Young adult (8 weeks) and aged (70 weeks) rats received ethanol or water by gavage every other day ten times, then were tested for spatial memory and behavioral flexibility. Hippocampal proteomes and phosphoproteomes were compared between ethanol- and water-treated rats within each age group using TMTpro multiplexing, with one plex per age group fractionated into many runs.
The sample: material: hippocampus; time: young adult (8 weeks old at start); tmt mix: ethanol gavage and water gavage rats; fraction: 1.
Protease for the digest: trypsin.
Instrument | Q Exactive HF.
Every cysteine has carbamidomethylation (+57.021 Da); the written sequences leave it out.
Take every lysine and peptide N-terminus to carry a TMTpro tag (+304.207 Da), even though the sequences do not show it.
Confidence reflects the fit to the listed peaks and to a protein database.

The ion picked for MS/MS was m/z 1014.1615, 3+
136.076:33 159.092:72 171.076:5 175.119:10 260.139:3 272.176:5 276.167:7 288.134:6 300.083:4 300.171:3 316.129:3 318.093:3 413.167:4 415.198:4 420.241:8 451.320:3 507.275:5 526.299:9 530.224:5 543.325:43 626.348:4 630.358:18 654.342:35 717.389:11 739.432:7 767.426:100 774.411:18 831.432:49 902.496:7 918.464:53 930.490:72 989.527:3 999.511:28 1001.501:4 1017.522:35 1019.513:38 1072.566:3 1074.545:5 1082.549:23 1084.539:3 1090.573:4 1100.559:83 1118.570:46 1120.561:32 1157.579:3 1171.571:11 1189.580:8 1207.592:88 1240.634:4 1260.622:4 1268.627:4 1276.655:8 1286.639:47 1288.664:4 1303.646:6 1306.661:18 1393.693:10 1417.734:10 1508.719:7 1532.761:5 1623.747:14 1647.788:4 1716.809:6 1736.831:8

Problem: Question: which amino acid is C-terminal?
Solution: Arginine, i.e. R.

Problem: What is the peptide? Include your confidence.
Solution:
1. DSFLYSTWLDDSVSTTSGGSSPGLTR - 99%

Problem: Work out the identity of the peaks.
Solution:
- 175.119: y1
- 276.167: y2
- 543.325: y5
- 630.358: y6
- 717.389: y7
- 774.411: y8
- 831.432: y9
- 918.464: y10
- 1019.513: y11
- 1120.561: y12
- 1207.592: y13
- 1306.661: y14
- 1393.693: y15
- 1508.719: y16
- 1623.747: y17
- 1736.831: y18
- 420.241: b1
- 507.275: b2
- 654.342: b3
- 767.426: b4
- 930.490: b5
- 1017.522: b6
- 1118.570: b7
- 1417.734: b9
- 1532.761: b10
- 1647.788: b11
- 526.299: y5-NH3
- 1001.501: y11-H2O
- 1189.580: y13-H2O
- 999.511: b6-H2O
- 1100.559: b7-H2O
- 1286.639: b8-H2O
- 1716.809: b12-H2O
- 626.348: a3
- 739.432: a4
- 902.496: a5
- 989.527: a6
- 1090.573: a7
- 260.139: internal-TW-CO
- 272.176: internal-WL-CO
- 288.134: internal-TW
- 300.083: internal-DDS-H2O
- 300.171: internal-WL
- 318.093: internal-DDS
- 415.198: internal-WLD
- 530.224: internal-WLDD
- 136.076: immonium Y
- 159.092: immonium W

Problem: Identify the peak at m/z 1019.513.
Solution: The annotation at m/z 1019.513 is y11, which stands for the last 11 residues (TSGGSSPGLTR), charge 1+.

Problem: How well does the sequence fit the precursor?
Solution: The theoretical value, m/z 1014.1617, yields a relative error of -0.2 ppm.

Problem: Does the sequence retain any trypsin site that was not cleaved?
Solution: No, none.